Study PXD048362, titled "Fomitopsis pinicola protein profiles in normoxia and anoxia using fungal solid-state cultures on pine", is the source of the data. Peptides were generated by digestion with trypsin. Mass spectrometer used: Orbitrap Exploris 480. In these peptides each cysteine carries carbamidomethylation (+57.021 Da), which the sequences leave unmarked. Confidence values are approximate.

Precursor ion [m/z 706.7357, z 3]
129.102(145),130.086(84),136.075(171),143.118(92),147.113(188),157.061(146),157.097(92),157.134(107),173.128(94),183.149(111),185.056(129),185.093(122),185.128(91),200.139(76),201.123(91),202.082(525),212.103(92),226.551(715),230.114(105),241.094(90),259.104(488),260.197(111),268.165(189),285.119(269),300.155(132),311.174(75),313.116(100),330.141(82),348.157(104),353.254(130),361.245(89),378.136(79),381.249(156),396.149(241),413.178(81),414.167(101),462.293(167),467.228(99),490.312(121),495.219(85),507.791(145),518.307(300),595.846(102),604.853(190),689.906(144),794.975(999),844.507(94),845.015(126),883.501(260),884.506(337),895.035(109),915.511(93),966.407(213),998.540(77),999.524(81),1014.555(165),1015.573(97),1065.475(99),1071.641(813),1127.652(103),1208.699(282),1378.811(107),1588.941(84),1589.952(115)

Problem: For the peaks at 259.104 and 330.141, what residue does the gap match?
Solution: The distance between the peaks is 71.037, which fits the residue mass of alanine (A), 71.037.

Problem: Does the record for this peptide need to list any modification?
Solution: No reportable modification.

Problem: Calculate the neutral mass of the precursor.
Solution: Computed: 2117.185 Da. Method: (m/z − 1.00728) × 3.

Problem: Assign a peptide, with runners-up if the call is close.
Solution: SNGATVPIGIHPSNVVITTIK - 0.99

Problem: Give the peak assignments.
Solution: 129.102 -> y1-H2O | 130.086 -> y1-NH3 | 147.113 -> y1 | 157.097 -> int(PS-CO) | 173.128 -> int(TV-CO) | 185.056 -> b2-NH3 | 185.093 -> int(PS) | 201.123 -> int(TV) | 202.082 -> b2 | 212.103 -> int(GAT-H2O) | 230.114 -> int(GAT) | 241.094 -> b3-H2O | 259.104 -> b3 | 260.197 -> y2 | 268.165 -> int(PIG) | 313.116 -> b4-NH3 | 330.141 -> b4 | 361.245 -> y3 | 381.249 -> int(PIGI) | 413.178 -> b5-H2O | 462.293 -> y4 | 518.307 -> int(PIGIH) | 595.846 -> y11-H2O 2+ | 604.853 -> y11 2+ | 689.906 -> y13 2+ | 794.975 -> y15 2+ | 844.507 -> y16 2+ | 845.015 -> y16 2+ iso1 | 895.035 -> y17 2+ | 1071.641 -> y10 | 1208.699 -> y11 | 1378.811 -> y13 | 1588.941 -> y15 | 1589.952 -> y15 iso1